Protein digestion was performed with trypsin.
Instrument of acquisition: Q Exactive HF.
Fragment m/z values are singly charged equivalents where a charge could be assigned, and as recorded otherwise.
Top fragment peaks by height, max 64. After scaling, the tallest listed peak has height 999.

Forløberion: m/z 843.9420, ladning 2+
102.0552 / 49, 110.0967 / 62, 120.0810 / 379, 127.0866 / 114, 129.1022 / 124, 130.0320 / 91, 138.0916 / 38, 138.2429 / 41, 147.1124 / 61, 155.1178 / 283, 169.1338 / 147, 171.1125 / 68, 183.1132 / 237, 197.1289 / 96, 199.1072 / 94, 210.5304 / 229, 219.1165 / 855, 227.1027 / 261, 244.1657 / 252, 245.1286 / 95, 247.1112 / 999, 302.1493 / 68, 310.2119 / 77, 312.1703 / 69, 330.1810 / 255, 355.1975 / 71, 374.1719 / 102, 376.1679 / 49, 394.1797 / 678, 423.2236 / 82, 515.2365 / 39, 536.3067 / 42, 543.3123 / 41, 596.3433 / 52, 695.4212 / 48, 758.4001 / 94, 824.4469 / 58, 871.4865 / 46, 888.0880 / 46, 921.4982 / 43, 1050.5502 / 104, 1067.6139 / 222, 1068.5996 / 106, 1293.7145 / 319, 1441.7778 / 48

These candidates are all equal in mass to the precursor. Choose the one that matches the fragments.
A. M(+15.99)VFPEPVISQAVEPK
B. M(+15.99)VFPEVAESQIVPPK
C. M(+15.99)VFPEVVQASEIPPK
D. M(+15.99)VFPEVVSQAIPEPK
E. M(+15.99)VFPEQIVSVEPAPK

The answer is A, M(+15.99)VFPEPVISQAVEPK. Matched fragment ions of the b and y series: 9 for A, 6 for B, 6 for C, 6 for D and 6 for E.

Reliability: firm
Ions assigned:
247.1112  b_2
219.1165  a_2
394.1797  b_3
120.0810  imm(F)
1293.7145  y_12
227.1027  int(PE)
330.1810  b_3-CH4SO
244.1657  y_2
183.1132  b_2-CH4SO
1067.6139  y_10
169.1338  int(PV-CO)
129.1022  y_1-H2O
374.1719  int(FPE)
197.1289  int(PV)
245.1286  int(FP)
758.4001  y_7
199.1072  int(PE-CO)
423.2236  int(PEPV)
310.2119  int(PVI)
355.1975  y_3-H2O
171.1125  int(AV)
147.1124  y_1
596.3433  int(PVISQA)
376.1679  b_3-H2O
102.0552  imm(E)
871.4865  y_8
536.3067  int(PEPVI)
543.3123  y_5